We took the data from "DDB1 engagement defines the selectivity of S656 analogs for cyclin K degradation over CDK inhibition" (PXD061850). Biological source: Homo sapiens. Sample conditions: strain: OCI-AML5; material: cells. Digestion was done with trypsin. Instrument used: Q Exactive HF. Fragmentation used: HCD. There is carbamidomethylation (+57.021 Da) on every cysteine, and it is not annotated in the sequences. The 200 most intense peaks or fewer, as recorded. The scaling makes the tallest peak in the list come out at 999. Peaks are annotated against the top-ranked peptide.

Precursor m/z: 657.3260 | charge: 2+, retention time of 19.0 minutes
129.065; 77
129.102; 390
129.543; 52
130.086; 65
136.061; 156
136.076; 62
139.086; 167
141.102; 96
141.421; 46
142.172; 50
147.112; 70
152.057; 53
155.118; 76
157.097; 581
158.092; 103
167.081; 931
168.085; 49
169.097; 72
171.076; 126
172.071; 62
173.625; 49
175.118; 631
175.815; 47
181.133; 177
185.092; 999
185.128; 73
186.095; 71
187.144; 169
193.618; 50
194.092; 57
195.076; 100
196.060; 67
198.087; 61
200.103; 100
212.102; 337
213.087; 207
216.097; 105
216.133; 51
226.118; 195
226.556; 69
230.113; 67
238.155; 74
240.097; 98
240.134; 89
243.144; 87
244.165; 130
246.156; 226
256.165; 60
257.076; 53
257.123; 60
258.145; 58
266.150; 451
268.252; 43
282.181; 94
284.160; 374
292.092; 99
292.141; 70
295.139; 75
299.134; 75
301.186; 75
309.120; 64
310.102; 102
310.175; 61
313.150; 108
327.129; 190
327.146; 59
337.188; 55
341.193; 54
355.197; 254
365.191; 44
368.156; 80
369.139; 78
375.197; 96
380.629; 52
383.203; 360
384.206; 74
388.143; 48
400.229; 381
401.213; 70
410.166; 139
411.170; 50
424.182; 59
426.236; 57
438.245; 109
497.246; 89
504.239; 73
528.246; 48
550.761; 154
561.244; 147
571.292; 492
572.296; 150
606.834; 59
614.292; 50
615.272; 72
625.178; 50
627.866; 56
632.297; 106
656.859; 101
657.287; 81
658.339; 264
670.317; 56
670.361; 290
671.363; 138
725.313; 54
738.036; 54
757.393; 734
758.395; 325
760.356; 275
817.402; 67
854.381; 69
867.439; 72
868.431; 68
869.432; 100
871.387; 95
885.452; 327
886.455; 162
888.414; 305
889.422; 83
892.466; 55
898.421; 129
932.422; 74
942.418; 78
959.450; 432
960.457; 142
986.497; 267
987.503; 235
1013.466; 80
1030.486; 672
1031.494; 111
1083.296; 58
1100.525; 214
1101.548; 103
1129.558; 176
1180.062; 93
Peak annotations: 175.118 y1 +R, 246.156 y2 +A, 375.197 y3 +E, 504.239 y4 +E, 632.297 y5 +Q, 760.356 y6 +Q, 888.414 y7 +Q, 959.450 y8 +A, 1030.486 y9 +A, 1129.558 y10 +V, 185.092 b2 +(+26)-AS, 284.160 b3 +V, 355.197 b4 +A, 426.236 b5 +A, 158.092 y1-NH3, 614.292 y5-H2O, 615.272 y5-NH3, 871.387 y7-NH3, 942.418 y8-NH3, 1013.466 y9-NH3, 167.081 b2-H2O, 266.150 b3-H2O, 337.188 b4-H2O, 157.097 a2, 256.165 a3, 200.103 int AQ, 240.134 int SVA-H2O, 257.123 int QQ, 258.145 int SVA, 168.085 b2-H2O isotope, 186.095 b2 isotope, 889.422 y7 isotope, 960.457 y8 isotope, 1031.494 y9 isotope
Leading candidate: (+26)-ASVAAQQQEEAR [high]
Modified residues: an acetaldehyde adduct on the N-terminus; Share of listed intensity explained: 40%; Backbone bonds with an ion: 10 of 11; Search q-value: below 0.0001